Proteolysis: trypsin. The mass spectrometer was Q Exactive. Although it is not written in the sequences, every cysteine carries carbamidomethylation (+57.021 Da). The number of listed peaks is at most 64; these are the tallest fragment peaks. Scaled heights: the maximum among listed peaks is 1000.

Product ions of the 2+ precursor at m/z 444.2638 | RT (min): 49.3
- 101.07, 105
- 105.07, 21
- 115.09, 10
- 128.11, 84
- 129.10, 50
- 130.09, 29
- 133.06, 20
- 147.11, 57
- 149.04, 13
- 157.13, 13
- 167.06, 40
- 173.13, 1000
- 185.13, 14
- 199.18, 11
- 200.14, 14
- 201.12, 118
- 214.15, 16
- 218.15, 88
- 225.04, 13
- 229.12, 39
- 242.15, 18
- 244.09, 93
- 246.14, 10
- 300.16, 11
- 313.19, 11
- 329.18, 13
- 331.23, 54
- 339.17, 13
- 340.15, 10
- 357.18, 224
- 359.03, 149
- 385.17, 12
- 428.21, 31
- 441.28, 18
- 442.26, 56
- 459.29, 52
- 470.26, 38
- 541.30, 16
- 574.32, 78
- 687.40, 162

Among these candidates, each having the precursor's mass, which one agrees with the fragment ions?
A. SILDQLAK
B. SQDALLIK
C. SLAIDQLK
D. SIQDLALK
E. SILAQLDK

SILDQLAK, candidate A. Matching b and y ions: 7 for A, 1 for B, 3 for C, 5 for D and 4 for E.

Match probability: 99%
Annotated peaks: y1 (147.11), y2 (218.15), y3 (331.23), y4 (459.29), y5 (574.32), y6 (687.40), b2 (201.12), y1-H2O (129.10), y1-NH3 (130.09), y2-H2O (200.14), y4-H2O (441.28), y4-NH3 (442.26), a2 (173.13), internal LA-CO (157.13), internal LA (185.13), internal QL-CO (214.15), internal LD (229.12), internal QL (242.15), internal DQ (244.09), internal QLA (313.19), internal LDQ (357.18), internal DQLA (428.21), internal ILDQ (470.26), imm. Q (101.07)